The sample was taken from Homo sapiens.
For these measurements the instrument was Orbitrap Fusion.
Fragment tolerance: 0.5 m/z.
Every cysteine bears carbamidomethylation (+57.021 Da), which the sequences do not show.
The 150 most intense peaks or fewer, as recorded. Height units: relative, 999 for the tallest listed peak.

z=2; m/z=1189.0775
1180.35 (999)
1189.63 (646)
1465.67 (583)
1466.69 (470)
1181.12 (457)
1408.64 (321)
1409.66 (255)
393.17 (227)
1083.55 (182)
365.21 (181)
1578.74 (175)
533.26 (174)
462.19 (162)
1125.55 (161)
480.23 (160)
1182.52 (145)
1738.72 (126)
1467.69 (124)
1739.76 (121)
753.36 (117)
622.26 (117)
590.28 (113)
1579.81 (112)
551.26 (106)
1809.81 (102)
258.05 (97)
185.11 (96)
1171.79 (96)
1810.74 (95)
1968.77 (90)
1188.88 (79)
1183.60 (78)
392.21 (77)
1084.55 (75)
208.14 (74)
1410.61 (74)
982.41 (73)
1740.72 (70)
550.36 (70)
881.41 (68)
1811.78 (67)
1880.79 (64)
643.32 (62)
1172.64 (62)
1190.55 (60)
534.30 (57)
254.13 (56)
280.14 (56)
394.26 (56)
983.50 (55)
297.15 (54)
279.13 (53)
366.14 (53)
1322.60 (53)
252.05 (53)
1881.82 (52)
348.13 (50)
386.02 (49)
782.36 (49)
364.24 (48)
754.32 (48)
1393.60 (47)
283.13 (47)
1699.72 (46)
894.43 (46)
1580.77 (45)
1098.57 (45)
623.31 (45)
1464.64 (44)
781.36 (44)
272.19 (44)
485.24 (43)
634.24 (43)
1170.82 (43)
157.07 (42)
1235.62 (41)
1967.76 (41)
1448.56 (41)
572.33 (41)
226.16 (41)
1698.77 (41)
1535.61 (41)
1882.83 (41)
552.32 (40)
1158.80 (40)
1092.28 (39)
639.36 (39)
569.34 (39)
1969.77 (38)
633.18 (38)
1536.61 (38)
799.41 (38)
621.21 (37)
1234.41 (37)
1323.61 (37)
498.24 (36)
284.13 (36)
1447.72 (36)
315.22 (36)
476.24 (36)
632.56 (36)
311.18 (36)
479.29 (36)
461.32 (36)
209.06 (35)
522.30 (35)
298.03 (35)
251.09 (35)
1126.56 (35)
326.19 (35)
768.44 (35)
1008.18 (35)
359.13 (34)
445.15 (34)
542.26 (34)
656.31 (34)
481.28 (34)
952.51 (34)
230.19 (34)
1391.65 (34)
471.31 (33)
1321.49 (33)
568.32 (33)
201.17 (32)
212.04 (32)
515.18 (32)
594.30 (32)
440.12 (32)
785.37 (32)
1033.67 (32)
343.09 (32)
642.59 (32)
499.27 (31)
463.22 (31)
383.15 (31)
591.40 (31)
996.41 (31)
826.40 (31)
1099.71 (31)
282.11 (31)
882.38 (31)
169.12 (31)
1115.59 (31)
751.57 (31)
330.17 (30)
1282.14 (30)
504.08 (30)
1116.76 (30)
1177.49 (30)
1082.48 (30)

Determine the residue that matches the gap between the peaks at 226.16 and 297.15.
Spacing 70.99 -> alanine (A), residue mass 71.04.

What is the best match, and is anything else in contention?
QPALSAACLGPEVTTQYGGQYR[Label:13C(6)15N(4)]
Posterior probability: 0.99

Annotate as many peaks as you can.
precursor-H2O(2+) = 1180.35; y13 = 1465.67; y13 13C = 1466.69; y12 = 1408.64; y12 13C = 1409.66; b4-NH3 = 393.17; y9 = 1083.55; y14 = 1578.74; y4 = 533.26; b5-NH3 = 480.23; y10 = 1182.52; y15 = 1738.72; y15 13C = 1739.76; y6 = 753.36; b7-NH3 = 622.26; y5 = 590.28; y14 13C = 1579.81; b6-NH3 = 551.26; y16 = 1809.81; y1 = 185.11; y16 13C = 1810.74; y10 13C = 1183.60; b4-H2O = 392.21; y9 13C = 1084.55; b2-H2O = 208.14; y8 = 982.41; b6-H2O = 550.36; y7 = 881.41; y17 = 1880.79; y4 13C = 534.30; b3-NH3 = 280.14; b4-NH3 13C = 394.26; y8 13C = 983.50; b3 = 297.15; b3-H2O = 279.13; y17 13C = 1881.82; y2 = 348.13; b8-NH3 = 782.36; y6 13C = 754.32; b9-H2O = 894.43; b7-NH3 13C = 623.31; b8-H2O = 781.36; y5-H2O = 572.33; b2 = 226.16; b6-NH3 13C = 552.32; b7 = 639.36; b8 = 799.41; y13-H2O = 1447.72; y3 = 476.24; b5-H2O = 479.29; b5-NH3 13C = 481.28; b10-NH3 = 952.51; y12-NH3 = 1391.65; b6 = 568.32; y5 13C = 591.40; y7 13C = 882.38; y2-H2O = 330.17; b12-H2O = 1177.49

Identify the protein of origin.
Acylamino-acid-releasing enzyme (APEH, P13798), residues 23 to 44.

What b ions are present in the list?
b2, b3, b6, b7 and b8.